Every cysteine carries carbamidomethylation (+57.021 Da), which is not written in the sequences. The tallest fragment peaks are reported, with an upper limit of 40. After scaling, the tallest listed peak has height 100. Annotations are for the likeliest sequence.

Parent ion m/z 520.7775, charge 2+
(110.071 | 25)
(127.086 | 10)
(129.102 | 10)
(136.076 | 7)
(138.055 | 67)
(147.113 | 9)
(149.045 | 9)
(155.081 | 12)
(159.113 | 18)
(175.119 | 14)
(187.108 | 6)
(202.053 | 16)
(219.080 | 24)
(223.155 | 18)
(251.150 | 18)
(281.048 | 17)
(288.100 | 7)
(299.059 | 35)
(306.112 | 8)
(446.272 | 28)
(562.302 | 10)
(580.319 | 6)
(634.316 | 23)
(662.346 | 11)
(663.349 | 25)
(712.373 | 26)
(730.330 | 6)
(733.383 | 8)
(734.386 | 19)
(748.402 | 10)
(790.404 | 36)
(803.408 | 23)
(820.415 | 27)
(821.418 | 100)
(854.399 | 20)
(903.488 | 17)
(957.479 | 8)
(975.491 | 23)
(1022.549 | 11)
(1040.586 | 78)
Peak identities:
| m/z | ion |
|---|---|
| 175.119 | y1 +R |
| 790.404 | y7 |
| 903.488 | y8 +L |
| 251.150 | b2 +HL |
| 562.302 | b5-H2O |
| 663.349 | b6-H2O |
| 223.155 | a2 |
| 110.071 | immonium H |
ID: HLTLDTNAR (confident)
Chemical formula: C43H73N15O15
Error: -0.6 ppm
Share of listed intensity explained: 19%
Backbone bonds with an ion: 3 of 8
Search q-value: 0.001

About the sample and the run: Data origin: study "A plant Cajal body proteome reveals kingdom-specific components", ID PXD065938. The material is from Nicotiana benthamiana. Cleaved with trypsin. Charge deconvolution was applied to those fragments whose charge was readable.